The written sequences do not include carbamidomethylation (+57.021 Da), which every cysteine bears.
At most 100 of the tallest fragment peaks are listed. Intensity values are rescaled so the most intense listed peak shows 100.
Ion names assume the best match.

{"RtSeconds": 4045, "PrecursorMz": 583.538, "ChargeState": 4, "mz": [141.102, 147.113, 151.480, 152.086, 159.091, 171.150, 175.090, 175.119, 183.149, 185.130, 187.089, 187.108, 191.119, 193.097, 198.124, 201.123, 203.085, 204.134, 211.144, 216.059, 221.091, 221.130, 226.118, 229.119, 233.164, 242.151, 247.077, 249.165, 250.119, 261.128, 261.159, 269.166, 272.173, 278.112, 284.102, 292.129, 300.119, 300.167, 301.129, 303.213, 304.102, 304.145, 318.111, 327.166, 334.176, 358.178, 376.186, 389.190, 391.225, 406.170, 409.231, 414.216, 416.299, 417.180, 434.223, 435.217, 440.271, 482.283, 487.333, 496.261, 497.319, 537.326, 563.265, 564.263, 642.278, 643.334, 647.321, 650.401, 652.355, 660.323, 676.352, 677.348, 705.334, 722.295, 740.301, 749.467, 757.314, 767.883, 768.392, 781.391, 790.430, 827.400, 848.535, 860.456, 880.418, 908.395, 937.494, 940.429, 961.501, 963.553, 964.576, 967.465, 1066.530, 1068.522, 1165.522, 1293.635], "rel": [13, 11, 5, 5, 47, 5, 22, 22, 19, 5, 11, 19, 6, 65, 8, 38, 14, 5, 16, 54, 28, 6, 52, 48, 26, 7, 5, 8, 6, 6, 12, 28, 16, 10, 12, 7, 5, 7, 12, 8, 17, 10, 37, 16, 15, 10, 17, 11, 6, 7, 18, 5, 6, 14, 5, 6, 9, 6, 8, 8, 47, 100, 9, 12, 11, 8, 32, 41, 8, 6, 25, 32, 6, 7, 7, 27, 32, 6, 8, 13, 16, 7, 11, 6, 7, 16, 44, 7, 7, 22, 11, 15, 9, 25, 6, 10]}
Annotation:
m/z 147.113: y1
m/z 303.213: y2
m/z 440.271: y3
m/z 537.326: y4
m/z 269.166: y4(2+)
m/z 652.355: y5
m/z 781.391: y6
m/z 967.465: y7
m/z 1068.522: y8
m/z 1293.635: y10
m/z 647.321: y10(2+)
m/z 767.883: y13(2+)
m/z 221.091: b2
m/z 334.176: b3
m/z 203.085: b2-H2O
m/z 908.395: b8-NH3
m/z 193.097: a2
m/z 242.151: int. GAL
m/z 292.129: int. YGA
m/z 327.166: int. PQT
m/z 406.170: int. NYGA
m/z 414.216: int. IWN
m/z 757.314: int. PQTWED
m/z 159.091: imm. W
m/z 768.392: y13(2+) M+1
Candidate: GYIWNYGALPQTWEDPHRK
ID confidence: firm, 99%
Modifications: none | Intensity explained: 33% | Bonds covered: 12 of 18 | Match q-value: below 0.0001 | Order not shown by the fragments: G1-Y2, W4-Y6, G7-L9, P10-Q11

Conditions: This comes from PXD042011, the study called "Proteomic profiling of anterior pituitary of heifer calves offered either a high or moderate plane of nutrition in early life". Sample organism: Bos taurus. The digesting enzyme was trypsin. Data were collected with HCD fragmentation on Q Exactive HF.